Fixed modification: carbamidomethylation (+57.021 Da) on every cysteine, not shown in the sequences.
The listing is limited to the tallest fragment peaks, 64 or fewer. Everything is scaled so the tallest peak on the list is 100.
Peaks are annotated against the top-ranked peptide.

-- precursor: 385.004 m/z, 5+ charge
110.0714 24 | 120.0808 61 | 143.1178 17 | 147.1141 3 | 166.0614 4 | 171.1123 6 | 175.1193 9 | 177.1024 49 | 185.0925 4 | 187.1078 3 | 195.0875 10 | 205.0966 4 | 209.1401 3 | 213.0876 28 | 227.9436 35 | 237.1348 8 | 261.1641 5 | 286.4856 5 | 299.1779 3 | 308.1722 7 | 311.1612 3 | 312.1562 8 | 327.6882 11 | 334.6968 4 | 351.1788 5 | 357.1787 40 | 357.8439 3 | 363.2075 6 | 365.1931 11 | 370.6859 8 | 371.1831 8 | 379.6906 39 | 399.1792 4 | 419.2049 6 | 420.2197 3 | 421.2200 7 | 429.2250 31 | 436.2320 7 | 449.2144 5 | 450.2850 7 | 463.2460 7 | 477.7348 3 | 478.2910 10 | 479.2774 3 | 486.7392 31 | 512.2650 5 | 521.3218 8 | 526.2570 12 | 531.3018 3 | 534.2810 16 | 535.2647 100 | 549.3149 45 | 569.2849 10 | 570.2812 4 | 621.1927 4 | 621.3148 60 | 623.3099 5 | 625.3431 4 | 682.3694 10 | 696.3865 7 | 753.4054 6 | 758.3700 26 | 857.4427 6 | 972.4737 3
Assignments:
175.1193: y1 +R
463.2460: y3 +CK
534.2810: y4 +A
621.3148: y5 +S
311.1612: y5++
758.3700: y6 +H
379.6906: y6++
857.4427: y7 +V
429.2250: y7++
286.4856: y7+++
972.4737: y8 +D
486.7392: y8++
535.2647: y9++ +P
357.1787: y9+++
205.0966: b2 +GF
399.1792: b4 +GH
512.2650: b5 +I
569.2849: b6 +G
682.3694: b7 +I
753.4054: b8 +A
370.6859: y6-H2O++
420.2197: y7-H2O++
477.7348: y8-H2O++
526.2570: y9-H2O++
177.1024: a2
371.1831: a4
143.1178: internal IG-CO
171.1123: internal IG
185.0925: internal PD-CO
195.0875: internal GH
209.1401: internal VH-CO
213.0876: internal PD
237.1348: internal VH
308.1722: internal GHI
312.1562: internal VPD
365.1931: internal GHIG
449.2144: internal PDVH
110.0714: imm(H)
120.0808: imm(F)
Matches:
1. GFGHIGIAVPDVHSACKR, near certain, 99%
Modified residues: only the fixed ones | Calculated mass: 1919.9788 Da | Source protein: Lactoylglutathione lyase (Glo1, G5B9F4) | Observed mass: 1919.984 Da | Order not fixed by the main ion series: G1-F2, G3-H4, C16-K17

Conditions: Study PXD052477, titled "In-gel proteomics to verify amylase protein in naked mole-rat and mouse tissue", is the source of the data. The study's record names Mus musculus and Heterocephalus glaber. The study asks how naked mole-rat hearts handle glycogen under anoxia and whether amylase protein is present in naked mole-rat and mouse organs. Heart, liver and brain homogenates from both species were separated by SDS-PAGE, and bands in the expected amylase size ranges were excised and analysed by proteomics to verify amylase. The sample: extract: in-gel tryptic digest. The digestion used trypsin. The fragmentation method was HCD, and the measurements were made on Orbitrap Exploris 480.